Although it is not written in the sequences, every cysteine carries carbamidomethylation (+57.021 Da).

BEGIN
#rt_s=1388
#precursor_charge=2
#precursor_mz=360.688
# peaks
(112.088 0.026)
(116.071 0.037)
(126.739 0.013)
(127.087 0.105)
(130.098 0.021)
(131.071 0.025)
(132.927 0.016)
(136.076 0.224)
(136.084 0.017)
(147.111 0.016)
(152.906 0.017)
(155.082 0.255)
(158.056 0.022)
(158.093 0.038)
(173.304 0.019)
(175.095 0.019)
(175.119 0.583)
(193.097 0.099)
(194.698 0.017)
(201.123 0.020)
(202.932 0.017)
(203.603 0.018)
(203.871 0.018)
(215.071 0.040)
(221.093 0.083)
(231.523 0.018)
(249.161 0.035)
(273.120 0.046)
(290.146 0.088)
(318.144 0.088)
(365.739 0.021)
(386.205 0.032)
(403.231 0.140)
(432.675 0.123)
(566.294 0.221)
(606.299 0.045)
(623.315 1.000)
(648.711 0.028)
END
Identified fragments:
175.119,y(1)
290.146,y(2)
403.231,y(3)
566.294,y(4)
623.315,y(5)
155.082,b(2)
318.144,b(3)
158.093,y(1)-NH3
273.120,y(2)-NH3
386.205,y(3)-NH3
127.087,a(2)
193.097,int. GY-CO
221.093,int. GY
112.088,imm(R-NH3)
136.076,imm(Y)
Candidate sequences:
#1 PGYLDR - very strong, 99%
Modifications: none | Theoretical neutral mass: 719.3602 Da | Explained intensity: 83% | Backbone bonds with an ion: 5 of 5 | Protein match: Small ribosomal subunit protein mS27 (MRPS27, Q92552) | Residues: 253-258 | Measured neutral mass: 719.361 Da | Residues whose order the peaks leave open: none

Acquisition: The sample under study is from Homo sapiens. Protease: trypsin. Fragmentation: HCD.